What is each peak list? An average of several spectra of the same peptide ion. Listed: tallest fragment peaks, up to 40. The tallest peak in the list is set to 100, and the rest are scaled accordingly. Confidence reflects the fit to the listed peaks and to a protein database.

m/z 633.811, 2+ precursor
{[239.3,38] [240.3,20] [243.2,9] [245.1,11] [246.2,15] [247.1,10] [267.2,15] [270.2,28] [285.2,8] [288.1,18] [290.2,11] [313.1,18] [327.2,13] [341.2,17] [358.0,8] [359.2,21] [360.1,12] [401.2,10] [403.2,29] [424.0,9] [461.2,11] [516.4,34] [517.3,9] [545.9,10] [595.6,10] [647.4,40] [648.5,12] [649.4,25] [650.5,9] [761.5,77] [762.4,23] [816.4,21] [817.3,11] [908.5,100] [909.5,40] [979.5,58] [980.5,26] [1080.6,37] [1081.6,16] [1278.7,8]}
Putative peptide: GETAFNMLLDR
Certainty: 0.99
Modifications: none | Chemical formula: C54H87N15O18S | Matched intensity: 66% | Backbone bonds with an ion: 8 of 10 | Source protein: HTH-type transcriptional repressor PurR (purR, P0ACP7) | Residues: 298-308 | Order not shown by the fragments: G1-E2, D10-R11
Labelled peaks:
b3-H2O: 270.2
b3: 288.1
y2: 290.2
b4-H2O: 341.2
b4: 359.2
y3: 403.2
y4: 516.4
y4 iso1: 517.3
y5: 647.4
y5 iso1: 648.5
y6: 761.5
y6 iso1: 762.4
y7: 908.5
y7 iso1: 909.5
y8: 979.5
y8 iso1: 980.5
y9: 1080.6
y9 iso1: 1081.6

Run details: Sample organism: Escherichia coli. How were the ions fragmented? By HCD. Fragments were measured at unit resolution, so match them within 0.5 m/z.